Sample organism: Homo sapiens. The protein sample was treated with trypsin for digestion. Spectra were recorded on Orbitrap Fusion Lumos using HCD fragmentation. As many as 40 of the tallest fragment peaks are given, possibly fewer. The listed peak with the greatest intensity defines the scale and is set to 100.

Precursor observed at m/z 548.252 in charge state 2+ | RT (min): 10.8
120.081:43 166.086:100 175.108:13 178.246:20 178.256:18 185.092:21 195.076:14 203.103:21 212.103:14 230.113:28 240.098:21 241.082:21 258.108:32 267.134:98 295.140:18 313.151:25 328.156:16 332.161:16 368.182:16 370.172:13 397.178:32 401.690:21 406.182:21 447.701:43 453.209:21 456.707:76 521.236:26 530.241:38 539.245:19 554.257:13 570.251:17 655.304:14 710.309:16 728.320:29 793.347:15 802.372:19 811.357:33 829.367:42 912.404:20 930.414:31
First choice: QEPSQGTTTF, very strong
Modified residues: none
Formula: C46H70N12O19
Intensity explained: 61%
Cleavages seen: 5 of 9
Protein match: Immunoglobulin heavy constant alpha 1 (IGHA1, P01876)
Neutral mass: 1094.489 Da
Order not fixed by the main ion series: Q1-E2, P3-Q5, G6-T7
Peak annotations: 120.081 imm. F, 166.086 y1, 175.108 int TT-CO, 185.092 int PS, 203.103 int TT, 230.113 a2, 240.098 b2-H2O, 241.082 b2-NH3, 258.108 b2, 267.134 y2, 295.140 int PSQ-H2O, 313.151 int PSQ, 368.182 y3, 370.172 int PSQG, 539.245 precursor-H2O++, 570.251 b5, 710.309 b7-H2O, 728.320 b7, 811.357 b8-H2O, 829.367 b8, 912.404 b9-H2O, 930.414 b9